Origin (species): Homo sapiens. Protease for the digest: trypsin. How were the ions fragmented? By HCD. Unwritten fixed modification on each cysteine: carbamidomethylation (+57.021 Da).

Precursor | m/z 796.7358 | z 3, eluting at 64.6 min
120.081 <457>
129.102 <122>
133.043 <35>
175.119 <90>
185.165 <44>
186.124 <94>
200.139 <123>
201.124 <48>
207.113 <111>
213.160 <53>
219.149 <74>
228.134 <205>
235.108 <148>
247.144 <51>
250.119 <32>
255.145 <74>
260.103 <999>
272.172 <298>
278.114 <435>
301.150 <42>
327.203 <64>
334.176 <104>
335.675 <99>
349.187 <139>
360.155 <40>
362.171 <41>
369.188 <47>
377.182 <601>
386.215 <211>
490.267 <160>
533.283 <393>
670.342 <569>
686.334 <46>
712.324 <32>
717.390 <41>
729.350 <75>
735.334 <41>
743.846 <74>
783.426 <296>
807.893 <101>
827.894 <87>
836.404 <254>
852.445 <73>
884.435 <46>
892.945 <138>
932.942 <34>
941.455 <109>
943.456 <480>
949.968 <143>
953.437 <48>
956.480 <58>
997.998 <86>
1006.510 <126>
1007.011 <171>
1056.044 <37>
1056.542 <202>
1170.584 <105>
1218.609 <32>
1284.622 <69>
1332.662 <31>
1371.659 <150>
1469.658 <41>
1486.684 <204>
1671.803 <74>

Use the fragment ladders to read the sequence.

A neutral mass of 2387.186 Da follows from the precursor at m/z 796.7358 with charge 3+.

y ions in order from the C-terminus, measured from water plus a proton (19.018):
y1 175.119: +156.101 = R
y2 272.172: +97.053 = P
y3 386.215: +114.043 = N
y4 533.283: +147.068 = F
y5 670.342: +137.059 = H
y6 783.426: +113.084 = L/I
y7 943.456: +160.030 = C(+57.02)
y8 1056.542: +113.086 = L/I
y9 1170.584: +114.042 = N
y10 1284.622: +114.038 = N
y11 1371.659: +87.037 = S
y12 1486.684: +115.025 = D
y14 1671.803: +185.119 = possibly G + K
What remains between the final y ion and the whole peptide (MH+)? 716.39 = a stretch of undetermined residues

Stepping through the b ions from the N-terminus, beginning from a proton (1.007):
b2 278.114: +277.107 = possibly N + Y
b3 377.182: +99.068 = V
b4 490.267: +113.085 = L/I
b6 717.390: +227.123 = possibly A + R, or L/I + N, or Q + V
b ion 1218.609: +501.219 = a stretch of undetermined residues
b ion 1332.662: +114.053 = N

From these steps alone: <gap 277.107>VL<gap 227.123><gap 185.119>DSNNLCLHFNPR. L = Leu or Ile.

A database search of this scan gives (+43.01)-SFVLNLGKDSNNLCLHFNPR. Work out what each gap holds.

- (+43.01)-SF: calculated 277.106, observed 277.107
- NL: calculated 227.127, observed 227.123
- GK: calculated 185.116, observed 185.119
Total: 2387.180 Da calculated, 2387.186 Da from the precursor.

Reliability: confident
Peaks accounted for: 175.119 y1+ | 272.172 y2+ | 386.215 y3+ | 533.283 y4+ | 670.342 y5+ | 335.675 y5++ | 783.426 y6+ | 943.456 y7+ | 1056.542 y8+ | 1170.584 y9+ | 1284.622 y10+ | 1371.659 y11+ | 686.334 y11++ | 1486.684 y12+ | 743.846 y12++ | 807.893 y13++ | 1671.803 y14+ | 836.404 y14++ | 892.945 y15++ | 949.968 y16++ | 1006.510 y17++ | 1056.044 y18++ | 278.114 b2+ | 377.182 b3+ | 490.267 b4+ | 717.390 b6+ | 1218.609 b11+ | 1332.662 b12+ | 255.145 y2-NH3+ | 369.188 y3-NH3+ | 1469.658 y12-NH3+ | 735.334 y12-NH3++ | 827.894 y14-NH3++ | 884.435 y15-NH3++ | 941.455 y16-NH3++ | 997.998 y17-NH3++ | 260.103 b2-H2O+ | 250.119 a2+ | 349.187 a3+ | 185.165 VL-CO internal | 186.124 GK internal | 200.139 LN-CO internal | 213.160 VL internal | 219.149 FV-CO internal | 228.134 LN internal | 247.144 FV internal | 301.150 GKD internal | 327.203 VLN internal | 120.081 immonium F | 133.043 immonium C(cam) | 1007.011 y17++ isotope